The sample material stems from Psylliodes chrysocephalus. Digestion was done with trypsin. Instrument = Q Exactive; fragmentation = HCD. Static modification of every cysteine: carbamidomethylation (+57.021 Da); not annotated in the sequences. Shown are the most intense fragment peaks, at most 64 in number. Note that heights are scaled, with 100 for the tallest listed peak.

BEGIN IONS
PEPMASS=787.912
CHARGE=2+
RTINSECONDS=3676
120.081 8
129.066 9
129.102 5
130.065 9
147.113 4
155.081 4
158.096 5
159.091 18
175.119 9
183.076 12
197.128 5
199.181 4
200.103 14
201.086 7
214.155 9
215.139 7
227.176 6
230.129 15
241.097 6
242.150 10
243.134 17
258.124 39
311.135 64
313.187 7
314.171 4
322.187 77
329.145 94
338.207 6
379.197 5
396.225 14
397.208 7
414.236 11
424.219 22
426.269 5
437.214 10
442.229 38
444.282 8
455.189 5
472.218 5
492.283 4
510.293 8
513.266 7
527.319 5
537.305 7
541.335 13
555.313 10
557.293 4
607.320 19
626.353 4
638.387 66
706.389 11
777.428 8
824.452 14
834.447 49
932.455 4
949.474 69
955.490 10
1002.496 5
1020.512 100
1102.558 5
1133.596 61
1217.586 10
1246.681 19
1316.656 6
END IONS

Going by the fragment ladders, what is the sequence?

The precursor appears at m/z 787.912 with charge 2+; its neutral mass is 1573.809 Da.

Stepping through the y ions from the C-terminus, beginning from water plus a proton (19.018):
y1 175.119: +156.101 = R
y2 322.187: +147.068 = F
y3 437.214: +115.027 = D
y5 607.320: +170.106 = a gap that may be A + V, or G + L/I (this step gives no order)
y6 706.389: +99.069 = V
y7 777.428: +71.039 = A
y8 834.447: +57.019 = G
y9 949.474: +115.027 = perhaps D
y10 1020.512: +71.038 = A
y11 1133.596: +113.084 = L/I
y12 1246.681: +113.085 = L/I
Beyond the last y ion, up to the whole peptide (MH+): 328.14 = a gap, not read here

From the N-terminus, the b series, with one proton (1.007) as its origin:
b2 201.086: +200.079 = a gap that may be A + E (this step gives no order)
b3 329.145: +128.059 = Q
b4 442.229: +113.084 = L/I
b5 555.313: +113.084 = L/I
b6 626.353: +71.040 = A

Together the steps give <200.079>QLLA<115.027>GAV<170.106>DFR, with each open stretch written as its mass. Any L could be I.

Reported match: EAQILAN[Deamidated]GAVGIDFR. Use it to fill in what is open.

The gap of 200.079 is EA, calculated 200.080.
The gap of 115.027 is N[Deamidated], calculated 115.027.
The gap of 170.106 is GI, calculated 170.106.
Peptide mass: 1573.810 Da (calculated).

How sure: confident, 99%
Annotated peaks: 120.081 imm(F) | 129.066 internal-GA | 175.119 y1 | 183.076 b2-H2O | 199.181 internal-IL-CO | 200.103 internal-AQ | 201.086 b2 | 214.155 internal-QI-CO | 227.176 internal-IL | 242.150 internal-QI | 311.135 b3-H2O | 313.187 internal-AQI | 322.187 y2 | 329.145 b3 | 414.236 a4 | 424.219 b4-H2O | 426.269 internal-AQIL | 437.214 y3 | 442.229 b4 | 527.319 a5 | 537.305 b5-H2O | 555.313 b5 | 607.320 y5 | 626.353 b6 | 706.389 y6 | 777.428 y7 | 834.447 y8 | 932.455 y9-NH3 | 949.474 y9 | 1002.496 y10-H2O | 1020.512 y10 | 1133.596 y11 | 1246.681 y12